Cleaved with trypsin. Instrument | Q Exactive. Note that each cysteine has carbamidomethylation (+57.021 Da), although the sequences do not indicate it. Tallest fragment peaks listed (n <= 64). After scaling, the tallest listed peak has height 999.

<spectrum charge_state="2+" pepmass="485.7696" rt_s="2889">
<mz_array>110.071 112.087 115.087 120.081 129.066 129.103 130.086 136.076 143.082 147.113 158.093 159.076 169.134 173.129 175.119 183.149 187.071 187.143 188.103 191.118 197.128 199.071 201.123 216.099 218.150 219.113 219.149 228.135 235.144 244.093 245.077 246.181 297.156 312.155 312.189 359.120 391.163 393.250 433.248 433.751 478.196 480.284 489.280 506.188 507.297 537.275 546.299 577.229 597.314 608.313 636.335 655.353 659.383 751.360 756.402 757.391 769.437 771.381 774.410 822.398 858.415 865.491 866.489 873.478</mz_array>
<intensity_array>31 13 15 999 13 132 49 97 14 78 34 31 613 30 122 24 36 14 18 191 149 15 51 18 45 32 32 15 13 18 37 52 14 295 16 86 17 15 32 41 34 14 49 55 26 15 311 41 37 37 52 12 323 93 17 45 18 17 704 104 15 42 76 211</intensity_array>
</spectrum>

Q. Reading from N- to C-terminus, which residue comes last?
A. The residue is arginine (R).

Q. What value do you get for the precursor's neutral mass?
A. The value is 969.525 Da, the product of (m/z − 1.00728) and 2.

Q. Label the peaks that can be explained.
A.
imm(R-NH3): 112.09
y1-NH3: 158.09
a2: 169.13
SL-CO internal: 173.13
y1: 175.12
b2: 197.13
SL internal: 201.12
LGG internal: 228.14
b3: 312.16
y5: 489.28
y6: 546.30
y7: 659.38
y8-H2O: 756.40
y8-NH3: 757.39
y8: 774.41
y9: 873.48

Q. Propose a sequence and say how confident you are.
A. PVDLGGSLGR (99%)